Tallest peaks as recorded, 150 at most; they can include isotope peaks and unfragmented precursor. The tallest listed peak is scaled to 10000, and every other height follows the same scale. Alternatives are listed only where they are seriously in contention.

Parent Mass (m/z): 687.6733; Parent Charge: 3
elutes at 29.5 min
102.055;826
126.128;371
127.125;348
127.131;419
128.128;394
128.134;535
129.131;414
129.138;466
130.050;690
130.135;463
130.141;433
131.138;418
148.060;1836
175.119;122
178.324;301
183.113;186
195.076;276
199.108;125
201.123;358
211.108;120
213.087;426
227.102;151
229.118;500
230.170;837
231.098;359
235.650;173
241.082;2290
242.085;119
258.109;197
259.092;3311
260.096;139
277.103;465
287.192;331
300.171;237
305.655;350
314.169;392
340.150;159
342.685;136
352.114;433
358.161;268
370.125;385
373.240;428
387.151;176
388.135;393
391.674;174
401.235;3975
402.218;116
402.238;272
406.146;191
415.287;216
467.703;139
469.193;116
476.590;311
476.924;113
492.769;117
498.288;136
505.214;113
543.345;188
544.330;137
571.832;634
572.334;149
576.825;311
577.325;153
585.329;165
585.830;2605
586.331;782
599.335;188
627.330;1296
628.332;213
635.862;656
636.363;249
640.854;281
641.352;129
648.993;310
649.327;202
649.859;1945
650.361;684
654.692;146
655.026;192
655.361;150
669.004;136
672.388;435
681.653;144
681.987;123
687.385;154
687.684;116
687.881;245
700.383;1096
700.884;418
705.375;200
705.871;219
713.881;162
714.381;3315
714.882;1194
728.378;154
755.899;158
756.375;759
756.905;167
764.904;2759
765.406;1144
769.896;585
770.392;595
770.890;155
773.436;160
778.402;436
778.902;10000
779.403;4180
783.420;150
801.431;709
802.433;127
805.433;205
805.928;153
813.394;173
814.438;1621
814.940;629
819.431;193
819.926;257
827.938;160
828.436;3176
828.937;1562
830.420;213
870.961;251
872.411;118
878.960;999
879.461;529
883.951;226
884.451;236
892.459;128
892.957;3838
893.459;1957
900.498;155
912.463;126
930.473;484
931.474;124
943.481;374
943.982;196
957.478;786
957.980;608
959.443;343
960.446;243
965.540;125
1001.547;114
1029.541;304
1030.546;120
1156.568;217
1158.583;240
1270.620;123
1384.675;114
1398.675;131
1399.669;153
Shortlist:
1. (+229.16)-GNPQ(+0.98)EGK(+229.16)QEEVEEE	very high
Mods: a TMT 6/10/11-plex tag on the N-terminus, deamidation on Q4 and a TMT 6/10/11-plex tag on K7
Molecular formula: C80[13C]8H139N19[15N]2O35
Error: +1.4 ppm
Bonds covered: 13 of 13
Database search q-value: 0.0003
From protein: Choline transporter-like protein (Slc44a2, A0A1L1SU40)
Taxon: Mus musculus
Measured neutral mass: 2059.998 Da
Stretches of unproven order: none
Fragment matches:
* 102.055 = immonium E
* 126.128 = reporter
* 127.125 = reporter
* 127.131 = reporter
* 128.128 = reporter
* 128.134 = reporter
* 129.131 = reporter
* 129.138 = reporter
* 130.050 = y1-H2O
* 130.135 = reporter
* 130.141 = reporter
* 131.138 = reporter
* 148.060 = y1
* 199.108 = int(PQ(+0.98)-CO)
* 201.123 = int(EV-CO)
* 211.108 = int(EV-H2O)
* 227.102 = int(PQ(+0.98))
* 229.118 = int(EV)
* 230.170 = tag ion
* 258.109 = int(QE)
* 259.092 = y2-H2O
* 260.096 = y2-H2O M+1
* 277.103 = y2
* 287.192 = b1
* 340.150 = int(EEV-H2O)
* 358.161 = int(EEV)
* 373.240 = a2
* 387.151 = int(QEE)
* 388.135 = y3-H2O
* 401.235 = b2
* 402.238 = b2 M+1
* 406.146 = y3
* 415.287 = int(GK(+229.16))
* 498.288 = b3
* 505.214 = y4
* 543.345 = int(GK(+229.16)Q)
* 544.330 = int(EGK(+229.16))
* 576.825 = b7-H2O++
* 577.325 = b7-H2O++ M+1
* 585.830 = b7++
* 586.331 = b7++ M+1
* 599.335 = a4
* 627.330 = b4
* 628.332 = b4 M+1
* 640.854 = b8-H2O++
* 641.352 = b8-H2O++ M+1
* 649.859 = b8++
* 650.361 = b8++ M+1
* 672.388 = int(EGK(+229.16)Q)
* 705.375 = b9-H2O++
* 705.871 = b9-NH3++
* 714.381 = b9++
* 714.882 = b9++ M+1
* 728.378 = a5
* 756.375 = b5
* 769.896 = b10-H2O++
* 770.392 = b10-H2O++ M+1
* 770.890 = b10-H2O++ M+2
* 778.902 = b10++
* 779.403 = b10++ M+1
* 813.394 = b6
* 819.431 = b11-H2O++
* 819.926 = b11-NH3++
* 828.436 = b11++
* 828.937 = b11++ M+1
* 883.951 = b12-H2O++
* 884.451 = b12-H2O++ M+1
* 892.957 = b12++
* 893.459 = b12++ M+1
* 957.478 = b13++
* 957.980 = b13++ M+1

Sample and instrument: The sample was sourced from Mus musculus. Recorded for this sample: strain: C57BL/6J; material: quadriceps muscle; extract: TiO2 phosphopeptide enrichment (acetyl-lysine flow-through); sex: male; mixed groups: young, aged, aged + Corylin, pooled reference. Protease for the digest: trypsin. The experiment used Orbitrap Fusion Lumos as its mass spectrometer.